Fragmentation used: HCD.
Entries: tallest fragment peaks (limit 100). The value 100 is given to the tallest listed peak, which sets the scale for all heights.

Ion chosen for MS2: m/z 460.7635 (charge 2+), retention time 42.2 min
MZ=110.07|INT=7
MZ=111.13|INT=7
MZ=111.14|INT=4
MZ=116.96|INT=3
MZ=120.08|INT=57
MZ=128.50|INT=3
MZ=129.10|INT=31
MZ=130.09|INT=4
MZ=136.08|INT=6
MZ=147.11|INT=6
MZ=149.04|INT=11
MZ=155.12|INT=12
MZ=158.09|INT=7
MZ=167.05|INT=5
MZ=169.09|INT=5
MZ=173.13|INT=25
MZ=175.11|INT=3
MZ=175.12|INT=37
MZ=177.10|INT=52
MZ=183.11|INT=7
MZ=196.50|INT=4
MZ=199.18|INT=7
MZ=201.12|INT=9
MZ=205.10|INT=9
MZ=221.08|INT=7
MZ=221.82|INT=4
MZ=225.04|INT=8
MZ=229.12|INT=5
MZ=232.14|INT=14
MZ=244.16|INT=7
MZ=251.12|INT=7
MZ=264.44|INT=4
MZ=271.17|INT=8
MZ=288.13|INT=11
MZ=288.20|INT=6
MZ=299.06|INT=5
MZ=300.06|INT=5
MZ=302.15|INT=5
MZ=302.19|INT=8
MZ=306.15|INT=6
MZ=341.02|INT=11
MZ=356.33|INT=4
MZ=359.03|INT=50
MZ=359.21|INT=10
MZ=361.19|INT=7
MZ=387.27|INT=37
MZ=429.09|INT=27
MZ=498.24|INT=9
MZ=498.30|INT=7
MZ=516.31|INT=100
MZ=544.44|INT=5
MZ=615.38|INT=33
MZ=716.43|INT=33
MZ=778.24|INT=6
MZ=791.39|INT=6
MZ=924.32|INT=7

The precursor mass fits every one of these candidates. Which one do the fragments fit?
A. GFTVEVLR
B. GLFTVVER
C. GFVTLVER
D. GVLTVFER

Selected: A, GFTVEVLR. Matches (b and y ions) = 8 for A, 1 for B, 4 for C and 1 for D.

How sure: 0.99
Ions assigned:
ion	m/z
y1	175.12
y2	288.20
y3	387.27
y4	516.31
y5	615.38
y6	716.43
b2	205.10
b3	306.15
y1-17	158.09
y2-17	271.17
y4-18	498.30
b3-18	288.13
a2	177.10
int(TV-28)	173.13
int(TV-18)	183.11
int(TV)	201.12
int(VE)	229.12
imm F	120.08